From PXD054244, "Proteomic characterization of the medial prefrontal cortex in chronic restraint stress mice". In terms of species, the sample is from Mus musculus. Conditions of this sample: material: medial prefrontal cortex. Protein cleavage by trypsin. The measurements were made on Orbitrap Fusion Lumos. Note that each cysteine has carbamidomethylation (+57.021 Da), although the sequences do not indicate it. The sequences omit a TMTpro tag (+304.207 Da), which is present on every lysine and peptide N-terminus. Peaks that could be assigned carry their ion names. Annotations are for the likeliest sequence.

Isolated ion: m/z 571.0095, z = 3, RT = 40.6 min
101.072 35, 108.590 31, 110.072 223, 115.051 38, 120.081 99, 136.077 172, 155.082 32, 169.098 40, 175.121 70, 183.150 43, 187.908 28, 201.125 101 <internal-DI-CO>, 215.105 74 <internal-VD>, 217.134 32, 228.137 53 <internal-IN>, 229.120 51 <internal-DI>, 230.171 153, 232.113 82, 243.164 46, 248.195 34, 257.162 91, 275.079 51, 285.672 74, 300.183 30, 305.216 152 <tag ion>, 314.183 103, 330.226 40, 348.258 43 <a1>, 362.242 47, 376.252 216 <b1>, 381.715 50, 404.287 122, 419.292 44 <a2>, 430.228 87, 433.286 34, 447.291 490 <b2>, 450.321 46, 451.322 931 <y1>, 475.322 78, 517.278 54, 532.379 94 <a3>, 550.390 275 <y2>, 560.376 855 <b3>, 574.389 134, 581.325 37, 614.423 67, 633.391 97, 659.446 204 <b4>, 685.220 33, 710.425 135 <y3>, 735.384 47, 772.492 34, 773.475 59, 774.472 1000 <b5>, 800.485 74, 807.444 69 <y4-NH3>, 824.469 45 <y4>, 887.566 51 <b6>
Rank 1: AALVDINCVK
Estimated probability: 0.99
Modified residues: only the fixed ones
Molecular formula: C63[13C]14H133N15[15N]4O21S
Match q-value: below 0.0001
Protein's organism: Mus musculus
Order not fixed by the main ion series: none